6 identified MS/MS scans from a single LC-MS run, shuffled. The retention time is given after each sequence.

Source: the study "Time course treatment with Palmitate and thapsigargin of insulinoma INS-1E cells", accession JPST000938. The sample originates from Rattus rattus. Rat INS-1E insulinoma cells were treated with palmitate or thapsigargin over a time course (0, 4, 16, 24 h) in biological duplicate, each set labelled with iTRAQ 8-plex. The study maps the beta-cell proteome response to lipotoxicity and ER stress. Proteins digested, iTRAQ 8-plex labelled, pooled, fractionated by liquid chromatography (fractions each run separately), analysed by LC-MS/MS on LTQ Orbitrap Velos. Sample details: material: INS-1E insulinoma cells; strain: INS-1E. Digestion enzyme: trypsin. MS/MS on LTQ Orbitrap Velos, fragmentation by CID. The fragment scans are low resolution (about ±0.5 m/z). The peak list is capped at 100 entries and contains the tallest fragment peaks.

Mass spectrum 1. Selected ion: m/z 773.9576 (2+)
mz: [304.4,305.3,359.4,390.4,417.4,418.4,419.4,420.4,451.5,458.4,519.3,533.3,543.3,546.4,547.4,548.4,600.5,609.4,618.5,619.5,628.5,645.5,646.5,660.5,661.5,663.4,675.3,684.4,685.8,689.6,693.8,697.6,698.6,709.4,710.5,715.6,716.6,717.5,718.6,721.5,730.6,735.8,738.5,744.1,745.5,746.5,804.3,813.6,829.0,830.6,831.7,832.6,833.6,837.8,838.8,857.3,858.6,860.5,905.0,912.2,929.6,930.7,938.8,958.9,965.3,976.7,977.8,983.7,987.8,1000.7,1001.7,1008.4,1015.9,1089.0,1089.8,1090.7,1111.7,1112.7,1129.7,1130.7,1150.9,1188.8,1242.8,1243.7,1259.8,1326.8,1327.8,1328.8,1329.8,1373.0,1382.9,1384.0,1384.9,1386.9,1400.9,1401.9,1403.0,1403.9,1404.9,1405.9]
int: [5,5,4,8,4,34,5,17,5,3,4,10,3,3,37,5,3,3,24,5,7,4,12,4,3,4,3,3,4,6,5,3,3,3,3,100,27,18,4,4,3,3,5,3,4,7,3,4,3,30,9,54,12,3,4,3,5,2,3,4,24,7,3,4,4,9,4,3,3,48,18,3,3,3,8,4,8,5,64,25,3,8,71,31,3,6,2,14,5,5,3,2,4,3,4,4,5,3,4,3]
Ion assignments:
- 359.4: y3 +ALR
- 458.4: y4 +V
- 628.5: y6 +GL
- 715.6: y7 +S
- 830.6: y8 +D
- 929.6: y9 +V
- 1000.7: y10 +A
- 1129.7: y11 +E
- 418.4: b1 +(itraq8)-L
- 547.4: b2 +E
- 618.5: b3 +A
- 717.5: b4 +V
- 832.6: b5 +D
- 976.7: b7 +SG
- 1089.8: b8 +L
- 1188.8: b9 +V
- 1259.8: b10 +A
- 1373.0: b11 +L
- 697.6: y7-H2O
- 698.6: y7-NH3
- 813.6: y8-NH3
- 983.7: y10-NH3
- 1111.7: y11-H2O
- 600.5: b3-H2O
- 390.4: a1
- 689.6: a4
- 419.4: b1 13C
- 548.4: b2 13C
- 619.5: b3 13C
- 716.6: y7 13C
- 718.6: b4 13C
- 831.7: y8 13C
- 833.6: b5 13C
- 930.7: y9 13C
- 977.8: b7 13C
- 1001.7: y10 13C
- 1090.7: b8 13C
- 1130.7: y11 13C
Putative peptide: (itraq8)-LEAVDSGLVALR
Conf.: almost certain
Retention time: 76.2 min

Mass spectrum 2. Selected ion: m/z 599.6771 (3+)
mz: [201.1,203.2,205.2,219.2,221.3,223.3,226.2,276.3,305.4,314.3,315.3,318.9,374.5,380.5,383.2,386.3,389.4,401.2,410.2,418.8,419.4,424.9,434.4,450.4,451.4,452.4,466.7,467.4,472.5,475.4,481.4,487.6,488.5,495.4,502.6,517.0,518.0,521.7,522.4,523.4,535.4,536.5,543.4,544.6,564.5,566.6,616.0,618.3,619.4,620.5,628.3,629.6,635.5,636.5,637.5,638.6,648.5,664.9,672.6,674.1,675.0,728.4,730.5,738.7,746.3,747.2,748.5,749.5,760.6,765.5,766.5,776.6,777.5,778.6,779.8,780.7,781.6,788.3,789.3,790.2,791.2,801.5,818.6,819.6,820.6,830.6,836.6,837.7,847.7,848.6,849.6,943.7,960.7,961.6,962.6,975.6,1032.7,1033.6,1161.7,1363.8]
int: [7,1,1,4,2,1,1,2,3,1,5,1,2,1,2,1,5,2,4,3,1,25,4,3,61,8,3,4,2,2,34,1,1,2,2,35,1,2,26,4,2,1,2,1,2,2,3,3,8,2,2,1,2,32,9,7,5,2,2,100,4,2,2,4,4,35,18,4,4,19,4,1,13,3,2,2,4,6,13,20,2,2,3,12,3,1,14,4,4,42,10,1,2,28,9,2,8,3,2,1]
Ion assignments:
- 451.4: y1 +K(itraq8)
- 522.4: y2 +A
- 636.5: y3 +N
- 765.5: y4 +E
- 836.6: y5 +A
- 418.8: y5++
- 535.4: b2 +(itraq8)-ET
- 648.5: b3 +L
- 777.5: b4 +E
- 848.6: b5 +A
- 424.9: b5++
- 961.6: b6 +I
- 481.4: b6++
- 1032.7: b7 +A
- 517.0: b7++
- 1161.7: b8 +E
- 674.1: b10++ +NA
- 619.4: y3-NH3
- 818.6: y5-H2O
- 819.6: y5-NH3
- 472.5: b6-H2O++
- 452.4: y1 13C
- 523.4: y2 13C
- 637.5: y3 13C
- 766.5: y4 13C
- 778.6: b4 13C
- 820.6: y5-NH3 13C
- 837.7: y5 13C
- 849.6: b5 13C
- 962.6: b6 13C
- 1033.6: b7 13C
Putative peptide: (itraq8)-ETLEAIAENAK(itraq8)
Conf.: almost certain
Retention time: 63.5 min

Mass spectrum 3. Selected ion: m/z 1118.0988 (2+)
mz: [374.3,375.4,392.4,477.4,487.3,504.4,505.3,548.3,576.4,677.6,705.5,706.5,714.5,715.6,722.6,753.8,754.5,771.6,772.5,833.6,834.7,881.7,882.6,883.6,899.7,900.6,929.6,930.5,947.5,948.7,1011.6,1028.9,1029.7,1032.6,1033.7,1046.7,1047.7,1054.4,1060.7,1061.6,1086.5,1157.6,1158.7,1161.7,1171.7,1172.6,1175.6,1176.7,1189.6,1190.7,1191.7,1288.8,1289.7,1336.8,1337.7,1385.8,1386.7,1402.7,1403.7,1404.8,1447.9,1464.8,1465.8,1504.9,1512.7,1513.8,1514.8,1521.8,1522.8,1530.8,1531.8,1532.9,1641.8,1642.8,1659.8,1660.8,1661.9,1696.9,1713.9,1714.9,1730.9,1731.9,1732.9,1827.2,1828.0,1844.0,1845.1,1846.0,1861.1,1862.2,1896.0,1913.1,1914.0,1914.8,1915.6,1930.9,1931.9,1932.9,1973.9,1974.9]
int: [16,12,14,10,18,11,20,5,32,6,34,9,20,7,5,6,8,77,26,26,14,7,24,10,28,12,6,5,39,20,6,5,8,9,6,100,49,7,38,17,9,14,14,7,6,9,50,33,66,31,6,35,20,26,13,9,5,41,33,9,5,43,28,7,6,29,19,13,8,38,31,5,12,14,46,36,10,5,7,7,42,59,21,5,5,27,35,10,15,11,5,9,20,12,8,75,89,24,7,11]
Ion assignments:
- 504.4: y4
- 714.5: y6 +PL
- 771.6: y7 +G
- 899.7: y8 +Q
- 1046.7: y9 +F
- 1175.6: y10 +E
- 1288.8: y11 +L
- 1402.7: y12 +N
- 1530.8: y13 +Q
- 1659.8: y14 +E
- 1730.9: y15 +A
- 1844.0: y16 +L
- 392.4: b1 +(itraq8)-S
- 505.3: b2 +L
- 576.4: b3 +A
- 705.5: b4 +E
- 833.6: b5 +Q
- 947.5: b6 +N
- 1060.7: b7 +L
- 1189.6: b8 +E
- 1336.8: b9 +F
- 1464.8: b10 +Q
- 1521.8: b11 +G
- 1731.9: b13 +PL
- 1861.1: b14 +E
- 754.5: y7-NH3
- 1157.6: y10-H2O
- 1158.7: y10-NH3
- 1385.8: y12-NH3
- 1512.7: y13-H2O
- 1513.8: y13-NH3
- 1641.8: y14-H2O
- 1642.8: y14-NH3
- 929.6: b6-H2O
- 1171.7: b8-H2O
- 1172.6: b8-NH3
- 1447.9: b10-NH3
- 1504.9: b11-NH3
- 477.4: a2
- 548.3: a3
- 1032.6: a7
- 1161.7: a8
- 487.3: b2-H2O or y4-NH3
- 706.5: b4 13C
- 715.6: y6 13C
- 772.5: y7 13C
- 834.7: b5 13C
- 900.6: y8 13C
- 948.7: b6 13C
- 1047.7: y9 13C
- 1061.6: b7 13C
- 1176.7: y10 13C
- 1190.7: b8 13C
- 1289.7: y11 13C
- 1337.7: b9 13C
- 1386.7: y12-NH3 13C
- 1403.7: y12 13C
- 1465.8: b10 13C
- 1514.8: y13-NH3 13C
- 1522.8: b11 13C
- 1531.8: y13 13C
- 1660.8: y14 13C
- 1732.9: b13 13C
- 1845.1: y16 13C
- 1862.2: b14 13C
Putative peptide: (itraq8)-SLAEQNLEFQGPLEISR
Conf.: almost certain
Retention time: 71.0 min

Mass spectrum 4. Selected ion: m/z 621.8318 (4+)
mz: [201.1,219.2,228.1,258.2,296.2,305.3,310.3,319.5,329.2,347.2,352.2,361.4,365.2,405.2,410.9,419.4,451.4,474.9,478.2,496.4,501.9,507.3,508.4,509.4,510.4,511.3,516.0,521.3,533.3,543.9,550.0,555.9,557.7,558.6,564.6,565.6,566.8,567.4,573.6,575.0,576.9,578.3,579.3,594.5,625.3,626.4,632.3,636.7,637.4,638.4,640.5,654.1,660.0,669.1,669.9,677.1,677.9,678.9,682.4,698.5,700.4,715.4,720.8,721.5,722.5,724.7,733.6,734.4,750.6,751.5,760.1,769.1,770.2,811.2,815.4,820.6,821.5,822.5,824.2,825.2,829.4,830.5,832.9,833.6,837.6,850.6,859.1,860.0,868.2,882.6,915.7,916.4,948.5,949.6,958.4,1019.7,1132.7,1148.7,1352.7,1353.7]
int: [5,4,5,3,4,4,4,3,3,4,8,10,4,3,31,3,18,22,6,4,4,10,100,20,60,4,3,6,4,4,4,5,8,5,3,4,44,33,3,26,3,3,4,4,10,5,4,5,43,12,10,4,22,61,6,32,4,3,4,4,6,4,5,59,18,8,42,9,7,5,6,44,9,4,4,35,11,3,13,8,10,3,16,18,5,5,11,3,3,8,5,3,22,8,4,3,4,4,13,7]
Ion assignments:
- 451.4: y1 +K(itraq8)
- 508.4: y2 +G
- 637.4: y3 +E
- 750.6: y4 +L
- 837.6: y5 +S
- 1132.7: y8 +PPT
- 566.8: y8++
- 640.5: y9++ +M(ox)
- 669.1: y10++ +G
- 733.6: y11++ +E
- 769.1: y12++ +A
- 832.9: y13++ +Q
- 882.6: y14++ +V
- 521.3: b2 +(itraq8)-SE
- 721.5: b4 +TV
- 361.4: b4++
- 820.6: b5 +V
- 410.9: b5++
- 948.5: b6 +Q
- 474.9: b6++
- 1019.7: b7 +A
- 510.4: b7++
- 1148.7: b8 +E
- 575.0: b8++
- 1352.7: b10 +GM(ox)
- 677.1: b10++
- 660.0: y10-H2O++
- 859.1: b14-H2O++
- 824.2: b13++ or y13-H2O++
- 509.4: y2 13C
- 638.4: y3 13C
- 722.5: b4 13C
- 821.5: b5 13C
- 949.6: b6 13C
- 1353.7: b10 13C
Putative peptide: (itraq8)-SETVVQAEGM(ox)PPTSLEGK(itraq8)
Conf.: almost certain
Retention time: 53.6 min

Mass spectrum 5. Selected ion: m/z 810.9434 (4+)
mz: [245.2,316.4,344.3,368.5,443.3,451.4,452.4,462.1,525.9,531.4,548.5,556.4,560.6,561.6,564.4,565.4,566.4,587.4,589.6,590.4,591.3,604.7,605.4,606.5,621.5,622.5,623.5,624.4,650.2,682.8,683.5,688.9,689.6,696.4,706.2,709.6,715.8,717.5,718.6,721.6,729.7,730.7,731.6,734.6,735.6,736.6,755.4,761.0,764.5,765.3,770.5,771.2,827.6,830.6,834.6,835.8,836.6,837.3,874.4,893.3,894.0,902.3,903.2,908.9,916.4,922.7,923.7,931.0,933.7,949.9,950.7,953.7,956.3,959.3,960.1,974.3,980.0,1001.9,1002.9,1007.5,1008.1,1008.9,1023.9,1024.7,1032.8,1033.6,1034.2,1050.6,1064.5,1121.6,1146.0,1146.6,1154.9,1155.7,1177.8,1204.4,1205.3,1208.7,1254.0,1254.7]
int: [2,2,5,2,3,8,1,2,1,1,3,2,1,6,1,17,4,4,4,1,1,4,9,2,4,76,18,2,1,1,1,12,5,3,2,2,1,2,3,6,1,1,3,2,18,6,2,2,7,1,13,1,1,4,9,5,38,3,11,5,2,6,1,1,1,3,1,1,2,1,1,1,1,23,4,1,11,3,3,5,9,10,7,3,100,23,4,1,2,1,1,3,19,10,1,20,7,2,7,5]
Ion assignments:
- 451.4: y1 +K(itraq8)
- 565.4: y2 +N
- 622.5: y3 +G
- 735.6: y4 +L
- 834.6: y5 +V
- 933.7: y6 +V
- 589.6: y8++ +PF
- 696.4: b3 +(itraq8)-DEF
- 922.7: b5 +LI
- 902.3: b13++
- 959.3: b14++ +N
- 1032.8: b15++ +F
- 1154.9: b17++ +PF
- 1204.4: b18++ +V
- 548.5: y2-NH3
- 605.4: y3-NH3
- 718.6: y4-NH3
- 1008.1: y15-H2O++
- 452.4: y1 13C
- 566.4: y2 13C
- 606.5: y3-NH3 13C
- 623.5: y3 13C
- 736.6: y4 13C
- 835.8: y5 13C
- 923.7: b5 13C
Putative peptide: (itraq8)-DEFLIQASPRDPENFPFVVLGNK(itraq8)
Conf.: almost certain
Retention time: 80.8 min

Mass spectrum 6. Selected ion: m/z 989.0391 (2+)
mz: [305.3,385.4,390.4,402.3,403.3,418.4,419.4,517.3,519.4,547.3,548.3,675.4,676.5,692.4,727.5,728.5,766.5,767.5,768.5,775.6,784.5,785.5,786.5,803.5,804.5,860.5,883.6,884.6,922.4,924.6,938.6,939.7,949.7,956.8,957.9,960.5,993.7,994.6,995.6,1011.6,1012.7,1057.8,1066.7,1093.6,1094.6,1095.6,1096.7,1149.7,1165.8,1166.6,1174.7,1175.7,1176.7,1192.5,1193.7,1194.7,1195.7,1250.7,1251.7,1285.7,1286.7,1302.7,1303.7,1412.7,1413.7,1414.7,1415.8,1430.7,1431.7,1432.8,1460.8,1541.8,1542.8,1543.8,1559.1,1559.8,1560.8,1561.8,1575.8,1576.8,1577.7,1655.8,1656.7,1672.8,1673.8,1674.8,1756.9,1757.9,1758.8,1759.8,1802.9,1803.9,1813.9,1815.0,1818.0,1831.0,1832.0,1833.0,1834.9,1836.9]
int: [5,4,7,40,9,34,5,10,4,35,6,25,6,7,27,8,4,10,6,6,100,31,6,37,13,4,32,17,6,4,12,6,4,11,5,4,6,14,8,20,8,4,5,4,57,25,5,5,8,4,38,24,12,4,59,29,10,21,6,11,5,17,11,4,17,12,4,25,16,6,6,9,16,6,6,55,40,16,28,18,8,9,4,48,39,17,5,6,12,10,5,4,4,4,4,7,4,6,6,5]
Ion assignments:
- 402.3: y3 +LNR
- 517.3: y4 +D
- 727.5: y6 +PL
- 784.5: y7 +G
- 883.6: y8 +V
- 1011.6: y9 +Q
- 1174.7: y10 +Y
- 1302.7: y11 +Q
- 1430.7: y12 +Q
- 1559.8: y13 +E
- 418.4: b1 +(itraq8)-I
- 547.3: b2 +E
- 675.4: b3 +Q
- 803.5: b4 +Q
- 1094.6: b6 +YQ
- 1193.7: b7 +V
- 1250.7: b8 +G
- 1460.8: b10 +PL
- 1575.8: b11 +D
- 1802.9: b13 +LN
- 766.5: y7-H2O
- 767.5: y7-NH3
- 993.7: y9-H2O
- 994.6: y9-NH3
- 1285.7: y11-NH3
- 1412.7: y12-H2O
- 1413.7: y12-NH3
- 1541.8: y13-H2O
- 1542.8: y13-NH3
- 390.4: a1
- 519.4: a2
- 775.6: a4
- 938.6: a5
- 1066.7: a6
- 1165.8: a7
- 403.3: y3 13C
- 419.4: b1 13C
- 548.3: b2 13C
- 676.5: b3 13C
- 728.5: y6 13C
- 768.5: y7-NH3 13C
- 785.5: y7 13C
- 804.5: b4 13C
- 884.6: y8 13C
- 995.6: y9-NH3 13C
- 1012.7: y9 13C
- 1095.6: b6 13C
- 1194.7: b7 13C
- 1251.7: b8 13C
- 1286.7: y11-NH3 13C
- 1303.7: y11 13C
- 1414.7: y12-NH3 13C
- 1431.7: y12 13C
- 1543.8: y13-NH3 13C
- 1560.8: y13 13C
- 1576.8: b11 13C
- 1803.9: b13 13C
Putative peptide: (itraq8)-IEQQYQVGPLDLNR
Conf.: almost certain
Retention time: 66.5 min